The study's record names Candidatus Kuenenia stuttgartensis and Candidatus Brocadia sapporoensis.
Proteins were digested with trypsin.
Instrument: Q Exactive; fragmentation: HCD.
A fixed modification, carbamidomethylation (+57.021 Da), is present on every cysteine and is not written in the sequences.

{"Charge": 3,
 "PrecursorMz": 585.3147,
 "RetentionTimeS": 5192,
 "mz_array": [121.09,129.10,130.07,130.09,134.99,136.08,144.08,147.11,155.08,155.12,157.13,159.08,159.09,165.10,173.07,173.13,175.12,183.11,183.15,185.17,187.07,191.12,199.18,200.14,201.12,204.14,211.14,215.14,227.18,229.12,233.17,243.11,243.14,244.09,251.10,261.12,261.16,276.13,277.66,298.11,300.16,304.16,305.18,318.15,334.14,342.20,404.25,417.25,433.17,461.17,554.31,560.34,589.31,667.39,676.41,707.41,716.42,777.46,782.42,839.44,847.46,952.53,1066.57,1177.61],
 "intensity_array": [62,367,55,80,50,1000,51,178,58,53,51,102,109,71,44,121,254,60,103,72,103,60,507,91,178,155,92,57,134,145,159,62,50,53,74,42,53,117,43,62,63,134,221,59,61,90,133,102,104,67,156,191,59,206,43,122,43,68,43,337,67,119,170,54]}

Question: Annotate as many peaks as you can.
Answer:
| m/z | ion |
|---|---|
| 175.12 | y1 |
| 304.16 | y2 |
| 417.25 | y3 |
| 554.31 | y4 |
| 277.66 | y4 2+ |
| 667.39 | y5 |
| 782.42 | y6 |
| 839.44 | y7 |
| 952.53 | y8 |
| 1066.57 | y9 |
| 227.18 | b2 |
| 342.20 | b3 |
| 1177.61 | y10-NH3 |
| 589.31 | y10-NH3 2+ |
| 199.18 | a2 |
| 300.16 | int(LDA) |
| 334.14 | int(DAF) |

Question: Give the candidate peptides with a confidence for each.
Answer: ILDAFQNLGDIHIER
Match probability: 99%

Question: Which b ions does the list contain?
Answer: b2 and b3.

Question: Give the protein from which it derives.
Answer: AsmA-like C-terminal domain-containing protein (KsCSTR_15690, Q1Q1N6, Kuenenia stuttgartiensis), residues 40 to 54.

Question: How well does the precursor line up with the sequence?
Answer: Calculation gives m/z 585.3126, hence an error of +3.6 ppm.